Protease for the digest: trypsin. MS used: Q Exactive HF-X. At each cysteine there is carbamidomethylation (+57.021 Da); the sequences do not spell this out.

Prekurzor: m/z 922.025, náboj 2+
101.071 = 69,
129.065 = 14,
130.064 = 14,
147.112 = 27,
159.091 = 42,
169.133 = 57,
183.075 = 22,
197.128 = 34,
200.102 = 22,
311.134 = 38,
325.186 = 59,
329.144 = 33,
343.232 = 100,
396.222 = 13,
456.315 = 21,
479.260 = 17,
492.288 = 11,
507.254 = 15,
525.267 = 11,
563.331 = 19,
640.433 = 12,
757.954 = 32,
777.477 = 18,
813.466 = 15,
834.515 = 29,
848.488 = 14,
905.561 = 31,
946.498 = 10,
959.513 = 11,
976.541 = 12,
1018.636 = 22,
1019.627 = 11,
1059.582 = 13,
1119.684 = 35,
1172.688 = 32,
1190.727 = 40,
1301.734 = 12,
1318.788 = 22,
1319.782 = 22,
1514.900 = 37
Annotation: y1 +K 147.11, y3 +PV 343.23, y4 +L 456.32, y6 +AL 640.43, y8 +GH 834.52, y9 +A 905.56, y10 +L 1018.64, y11 +T 1119.68, y12 +A 1190.73, y13 +Q 1318.79, y15 +PV 1514.90, y15^2 757.95, b3 +EAQ 329.14, b5 +PV 525.27, y16-NH3^2 813.47, y17-H2O^2 848.49, b2-H2O 183.08, b3-H2O 311.13, b5-H2O 507.25, int AG 129.07, int PV-CO 169.13, int PV 197.13, int AQ 200.10, int QPV 325.19, int AQPV 396.22, Imm-Q 101.07, y13 isotope 1319.78
Possible identities:
1. EAQPVQATLAGHALLPVK (99%)
Chemical formula: C83H139N23O24; Theoretical neutral mass: 1842.0363 Da; Share of listed intensity explained: 79%; Bond coverage: 11 of 17; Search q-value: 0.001; Observed mass: 1842.035 Da; Cleavage: one end was not made by the enzyme